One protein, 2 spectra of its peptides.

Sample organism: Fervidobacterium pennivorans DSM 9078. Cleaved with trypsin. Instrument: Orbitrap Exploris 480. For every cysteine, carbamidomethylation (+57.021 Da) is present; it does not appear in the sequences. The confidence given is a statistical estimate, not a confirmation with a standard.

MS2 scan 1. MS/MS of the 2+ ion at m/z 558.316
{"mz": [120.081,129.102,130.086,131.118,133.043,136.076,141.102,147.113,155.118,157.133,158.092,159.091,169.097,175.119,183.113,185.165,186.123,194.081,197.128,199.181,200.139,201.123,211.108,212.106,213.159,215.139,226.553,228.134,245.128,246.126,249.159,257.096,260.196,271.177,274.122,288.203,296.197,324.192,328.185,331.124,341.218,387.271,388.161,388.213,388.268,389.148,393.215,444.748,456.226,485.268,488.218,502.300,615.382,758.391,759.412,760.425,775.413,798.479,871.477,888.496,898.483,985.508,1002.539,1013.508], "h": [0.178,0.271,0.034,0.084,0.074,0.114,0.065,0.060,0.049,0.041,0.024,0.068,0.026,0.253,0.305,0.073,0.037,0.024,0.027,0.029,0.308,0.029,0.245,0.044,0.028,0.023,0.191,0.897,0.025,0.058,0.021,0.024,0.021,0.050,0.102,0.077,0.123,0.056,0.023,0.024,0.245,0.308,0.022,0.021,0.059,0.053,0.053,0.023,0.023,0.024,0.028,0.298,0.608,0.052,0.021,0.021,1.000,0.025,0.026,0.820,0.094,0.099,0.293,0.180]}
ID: LNLCLDVLR
Chance of being right: 0.99
Peak labels: immonium C(cam) 133.043 | y(1)-NH3 158.092 | y(1) 175.119 | int. VL-CO 185.165 | a(2) 200.139 | b(2)-NH3 211.108 | int. VL 213.159 | b(2) 228.134 | int. LC-CO 246.126 | y(2)-NH3 271.177 | int. LC 274.122 | y(2) 288.203 | b(3)-NH3 324.192 | int. LDV 328.185 | b(3) 341.218 | y(3) 387.271 | int. NLC 388.161 | y(6)++ 388.213 | int. CLD 389.148 | y(7)++ 444.748 | y(4)-NH3 485.268 | int. CLDV 488.218 | y(4) 502.300 | y(5) 615.382 | y(6)-NH3 758.391 | y(6) 775.413 | y(7)-NH3 871.477 | y(7) 888.496 | y(8)-NH3 985.508 | y(8) 1002.539

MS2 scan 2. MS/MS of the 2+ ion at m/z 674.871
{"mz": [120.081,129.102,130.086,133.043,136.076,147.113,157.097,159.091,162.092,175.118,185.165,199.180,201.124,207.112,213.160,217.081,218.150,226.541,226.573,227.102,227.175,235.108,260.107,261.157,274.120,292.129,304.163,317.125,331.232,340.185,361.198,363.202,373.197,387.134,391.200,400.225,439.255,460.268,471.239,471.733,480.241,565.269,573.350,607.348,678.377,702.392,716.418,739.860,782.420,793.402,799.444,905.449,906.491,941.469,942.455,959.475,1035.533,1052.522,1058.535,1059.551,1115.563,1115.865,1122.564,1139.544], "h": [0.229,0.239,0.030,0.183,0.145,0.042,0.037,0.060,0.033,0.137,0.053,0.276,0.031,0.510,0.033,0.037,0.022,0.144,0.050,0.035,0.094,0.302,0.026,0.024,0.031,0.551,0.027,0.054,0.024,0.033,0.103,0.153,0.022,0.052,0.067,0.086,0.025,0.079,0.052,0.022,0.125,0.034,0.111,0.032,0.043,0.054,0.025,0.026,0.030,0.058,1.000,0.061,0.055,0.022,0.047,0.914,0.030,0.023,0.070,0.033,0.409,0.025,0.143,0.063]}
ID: LISEIDAFELAK
Chance of being right: 0.99
Peak labels: immonium F 120.081 | y(1)-H2O 129.102 | y(1)-NH3 130.086 | y(1) 147.113 | a(2) 199.180 | y(2)-NH3 201.124 | y(2) 218.150 | b(2) 227.175 | y(3) 331.232 | y(5) 607.348 | y(6) 678.377 | y(7) 793.402 | y(8) 906.491 | y(9) 1035.533 | y(10) 1122.564

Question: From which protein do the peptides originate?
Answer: 4-diphosphocytidyl-2-C-methyl-D-erythritol kinase (ispE, H9UES8).

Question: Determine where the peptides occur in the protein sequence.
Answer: LNLCLDVLR (15-23), LISEIDAFELAK (116-127).

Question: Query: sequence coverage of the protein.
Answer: 21 of 269 residues (8%).